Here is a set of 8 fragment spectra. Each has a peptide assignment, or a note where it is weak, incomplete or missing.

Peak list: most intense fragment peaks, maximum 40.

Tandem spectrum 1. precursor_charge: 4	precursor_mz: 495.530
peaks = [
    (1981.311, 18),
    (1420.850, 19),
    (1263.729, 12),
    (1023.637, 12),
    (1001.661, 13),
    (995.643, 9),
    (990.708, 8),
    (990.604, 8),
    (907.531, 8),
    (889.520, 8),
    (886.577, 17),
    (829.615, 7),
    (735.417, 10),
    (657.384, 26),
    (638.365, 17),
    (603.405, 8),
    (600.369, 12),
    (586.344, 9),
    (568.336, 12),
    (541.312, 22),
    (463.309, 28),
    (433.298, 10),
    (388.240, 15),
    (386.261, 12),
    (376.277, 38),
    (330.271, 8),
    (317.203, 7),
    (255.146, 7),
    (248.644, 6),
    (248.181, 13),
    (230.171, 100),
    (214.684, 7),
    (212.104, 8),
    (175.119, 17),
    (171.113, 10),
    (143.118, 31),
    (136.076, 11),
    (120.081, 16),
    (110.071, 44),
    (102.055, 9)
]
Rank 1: (tmt)-SAPTAPTPPPPPPPATPR with an M+1 precursor
Chance of being right: 0.90
Fragment annotation:
- whole tag, 230.17
- b5+, 657.38
- y5+, 541.31
- y6+, 638.37
- y1+, 175.12
- b2+, 388.24
- b4-H2O+, 568.34
- y7+, 735.42
- b4+, 586.34
- y2-NH3+, 255.15
- b1+, 317.20

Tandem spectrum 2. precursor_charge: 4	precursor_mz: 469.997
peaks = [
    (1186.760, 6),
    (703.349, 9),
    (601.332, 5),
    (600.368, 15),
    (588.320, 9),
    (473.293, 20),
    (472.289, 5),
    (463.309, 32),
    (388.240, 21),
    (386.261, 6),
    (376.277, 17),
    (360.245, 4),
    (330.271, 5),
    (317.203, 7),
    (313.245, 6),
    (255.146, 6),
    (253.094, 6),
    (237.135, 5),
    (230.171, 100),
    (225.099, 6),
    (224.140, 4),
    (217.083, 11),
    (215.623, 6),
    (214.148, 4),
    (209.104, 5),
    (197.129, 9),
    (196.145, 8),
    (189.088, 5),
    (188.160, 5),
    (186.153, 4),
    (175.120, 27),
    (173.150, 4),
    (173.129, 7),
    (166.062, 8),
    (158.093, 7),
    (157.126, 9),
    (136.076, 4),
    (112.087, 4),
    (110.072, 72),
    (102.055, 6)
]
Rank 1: K(tmt)DDDSLSEASHSK(tmt)
Chance of being right: 0.80
Also possible: (tmt)-KDDDSLSEASHSK(tmt) [0.15]
Fragment annotation under the best match:
- whole tag, 230.17
- H immonium, 110.07
- y2+, 463.31
- b2+, 473.29
- y1+, 376.28
- y3+, 600.37
- b4+, 703.35
- b3+, 588.32
- E immonium, 102.06
- a1+, 330.27

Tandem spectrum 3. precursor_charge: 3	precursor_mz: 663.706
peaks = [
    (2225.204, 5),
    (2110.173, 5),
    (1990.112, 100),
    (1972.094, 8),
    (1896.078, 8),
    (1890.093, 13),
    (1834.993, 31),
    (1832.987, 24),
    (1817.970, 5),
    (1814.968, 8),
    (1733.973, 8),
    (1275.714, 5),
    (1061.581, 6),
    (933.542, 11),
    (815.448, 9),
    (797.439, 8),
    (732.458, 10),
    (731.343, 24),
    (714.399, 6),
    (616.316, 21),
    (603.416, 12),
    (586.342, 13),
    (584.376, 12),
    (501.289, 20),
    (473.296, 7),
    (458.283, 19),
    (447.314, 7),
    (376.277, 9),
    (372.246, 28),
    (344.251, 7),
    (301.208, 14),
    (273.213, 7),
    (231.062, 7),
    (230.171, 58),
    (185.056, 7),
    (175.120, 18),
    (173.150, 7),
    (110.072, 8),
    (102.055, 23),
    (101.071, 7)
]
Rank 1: (tmt)-K(succ)QQTLEAEEAK(tmt)R
Chance of being right: 0.90
Fragment annotation:
- whole tag, 230.17
- E immonium, 102.06
- b1+, 458.28
- y1+, 175.12
- b2+, 586.34
- y3+, 603.42
- y4+, 732.46
- b4+, 815.45
- b4-H2O+, 797.44
- Q immonium, 101.07
- y7+, 1061.58
- b3+, 714.40
- y9+, 1275.71

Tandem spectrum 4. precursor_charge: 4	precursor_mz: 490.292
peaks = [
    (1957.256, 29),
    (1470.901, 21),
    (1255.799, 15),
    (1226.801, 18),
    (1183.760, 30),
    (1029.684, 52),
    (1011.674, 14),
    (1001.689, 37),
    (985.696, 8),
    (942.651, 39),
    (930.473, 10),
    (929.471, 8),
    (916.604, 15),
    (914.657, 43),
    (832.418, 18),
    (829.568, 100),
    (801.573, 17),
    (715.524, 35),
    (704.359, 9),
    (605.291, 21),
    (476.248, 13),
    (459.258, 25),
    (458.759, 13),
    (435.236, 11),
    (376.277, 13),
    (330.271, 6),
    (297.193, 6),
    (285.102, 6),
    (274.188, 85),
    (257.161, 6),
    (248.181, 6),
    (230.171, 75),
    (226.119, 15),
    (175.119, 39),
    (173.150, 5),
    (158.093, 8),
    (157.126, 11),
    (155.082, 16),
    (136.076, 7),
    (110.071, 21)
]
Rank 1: K(tmt)K(tmt)NLSPGAVESDVR
Chance of being right: 0.98
Fragment annotation:
- b3+, 829.57
- y2+, 274.19
- whole tag, 230.17
- b5+, 1029.68
- a4+, 914.66
- y1+, 175.12
- b4+, 942.65
- a5+, 1001.69
- b2+, 715.52
- b7+, 1183.76
- y5+, 605.29
- y8+, 832.42
- a3+, 801.57
- int(PG), 155.08
- int(PGA), 226.12
- b5-H2O+, 1011.67
- y4+, 476.25
- y6+, 704.36
- y1-NH3+, 158.09
- y9+, 929.47
- y2-NH3+, 257.16
- a1+, 330.27

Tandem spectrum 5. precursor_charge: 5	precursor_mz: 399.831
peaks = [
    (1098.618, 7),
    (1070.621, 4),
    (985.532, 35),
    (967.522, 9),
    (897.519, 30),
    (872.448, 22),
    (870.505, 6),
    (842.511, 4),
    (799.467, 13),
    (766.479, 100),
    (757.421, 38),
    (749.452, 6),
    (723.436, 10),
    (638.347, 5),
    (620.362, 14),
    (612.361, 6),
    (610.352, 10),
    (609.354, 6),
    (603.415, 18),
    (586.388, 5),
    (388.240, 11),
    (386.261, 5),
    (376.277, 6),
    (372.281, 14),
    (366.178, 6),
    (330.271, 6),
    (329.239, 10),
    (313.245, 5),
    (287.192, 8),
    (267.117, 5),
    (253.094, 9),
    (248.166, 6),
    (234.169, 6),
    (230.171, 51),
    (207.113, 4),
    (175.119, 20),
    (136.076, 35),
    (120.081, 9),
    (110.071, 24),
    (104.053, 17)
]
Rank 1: LDHK(tmt)FDLMYAK(tmt)R
Chance of being right: 0.99
Fragment annotation:
- y4+, 766.48
- whole tag, 230.17
- int(DHK(tmt)F), 757.42
- b6+, 985.53
- Y immonium, 136.08
- y5+, 897.52
- H immonium, 110.07
- y1+, 175.12
- y3+, 603.42
- M immonium, 104.05
- int(K(tmt)FD), 620.36
- int(DHK(tmt)), 610.35
- b4+, 723.44
- int(DH), 253.09
- b6-H2O+, 967.52
- F immonium, 120.08
- b7+, 1098.62
- b3+, 366.18
- b5+, 870.51
- y4-NH3+, 749.45
- y3-NH3+, 586.39
- a7+, 1070.62
- a5+, 842.51

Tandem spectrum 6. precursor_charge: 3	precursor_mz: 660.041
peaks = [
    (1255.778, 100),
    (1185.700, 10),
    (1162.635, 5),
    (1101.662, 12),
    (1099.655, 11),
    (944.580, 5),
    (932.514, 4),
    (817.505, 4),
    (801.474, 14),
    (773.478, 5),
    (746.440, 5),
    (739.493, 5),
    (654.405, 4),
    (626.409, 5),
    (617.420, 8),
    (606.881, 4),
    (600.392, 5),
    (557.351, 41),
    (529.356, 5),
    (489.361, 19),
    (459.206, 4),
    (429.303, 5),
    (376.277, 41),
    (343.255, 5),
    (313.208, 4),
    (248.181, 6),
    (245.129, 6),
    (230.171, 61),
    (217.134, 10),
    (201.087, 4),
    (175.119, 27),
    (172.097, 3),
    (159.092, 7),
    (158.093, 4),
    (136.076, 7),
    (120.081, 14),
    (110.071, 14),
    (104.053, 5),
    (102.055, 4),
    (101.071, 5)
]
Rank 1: (tmt)-VK(succ)PFMTGAAEQIK(tmt)
Chance of being right: 0.90
Fragment annotation:
- whole tag, 230.17
- b2+, 557.35
- y1+, 376.28
- y2+, 489.36
- F immonium, 120.08
- b4+, 801.47
- y3+, 617.42
- M immonium, 104.05
- y3-NH3+, 600.39
- Q immonium, 101.07
- a2+, 529.36
- a3+, 626.41
- a4+, 773.48
- E immonium, 102.06
- b5+, 932.51
- y5+, 817.51
- b3+, 654.41

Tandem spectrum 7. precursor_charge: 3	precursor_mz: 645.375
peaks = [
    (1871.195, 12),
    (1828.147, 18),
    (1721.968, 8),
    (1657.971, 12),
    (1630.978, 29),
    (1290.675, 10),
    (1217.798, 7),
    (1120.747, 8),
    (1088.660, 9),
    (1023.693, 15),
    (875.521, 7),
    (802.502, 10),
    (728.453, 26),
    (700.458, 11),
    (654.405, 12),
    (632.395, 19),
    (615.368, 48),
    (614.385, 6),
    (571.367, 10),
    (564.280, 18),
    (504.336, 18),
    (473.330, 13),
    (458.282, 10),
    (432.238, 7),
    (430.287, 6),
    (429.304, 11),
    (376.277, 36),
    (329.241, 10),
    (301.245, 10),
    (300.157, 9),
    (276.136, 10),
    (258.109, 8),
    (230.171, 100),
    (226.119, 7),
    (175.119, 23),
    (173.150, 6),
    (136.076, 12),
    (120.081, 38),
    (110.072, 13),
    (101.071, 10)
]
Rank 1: K(tmt)ADAIFQEGIQQK(tmt)
Chance of being right: 0.98
Fragment annotation:
- whole tag, 230.17
- b4+, 615.37
- F immonium, 120.08
- y1+, 376.28
- b5+, 728.45
- y3+, 632.40
- y2+, 504.34
- a5+, 700.46
- b2+, 429.30
- y5+, 802.50
- Q immonium, 101.07
- int(DAI), 300.16
- int(ADA), 258.11
- b6+, 875.52
- y3-H2O+, 614.39

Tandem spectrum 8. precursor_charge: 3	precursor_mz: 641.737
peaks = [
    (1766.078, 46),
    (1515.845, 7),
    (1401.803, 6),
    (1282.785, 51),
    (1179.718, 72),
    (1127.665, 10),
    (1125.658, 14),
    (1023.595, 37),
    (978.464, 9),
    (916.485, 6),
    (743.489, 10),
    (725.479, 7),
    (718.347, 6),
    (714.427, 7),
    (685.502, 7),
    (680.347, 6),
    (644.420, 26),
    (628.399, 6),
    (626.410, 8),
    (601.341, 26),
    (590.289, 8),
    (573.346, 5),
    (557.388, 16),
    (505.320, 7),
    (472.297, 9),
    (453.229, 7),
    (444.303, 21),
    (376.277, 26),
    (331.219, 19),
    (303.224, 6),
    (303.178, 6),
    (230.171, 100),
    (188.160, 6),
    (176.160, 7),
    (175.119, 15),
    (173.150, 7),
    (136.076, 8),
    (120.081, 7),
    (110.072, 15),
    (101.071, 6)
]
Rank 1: (tmt)-TLLSVPGYK(tmt)EK(tmt) with an M+1 precursor
Chance of being right: 0.99
Fragment annotation:
- whole tag, 230.17
- y6+, 1179.72
- b4+, 644.42
- y1+, 376.28
- b2+, 444.30
- b1+, 331.22
- b3+, 557.39
- b5+, 743.49
- b4-H2O+, 626.41
- Y immonium, 136.08
- b5-H2O+, 725.48
- y2+, 505.32
- a1+, 303.22

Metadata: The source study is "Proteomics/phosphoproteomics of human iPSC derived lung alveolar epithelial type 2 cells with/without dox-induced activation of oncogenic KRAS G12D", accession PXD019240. In terms of species, the sample is from Homo sapiens. Digestion of the proteins employed trypsin. Acquisition was done on Q Exactive HF-X. Fragments with a clear isotope pattern were recalculated as singly charged ions.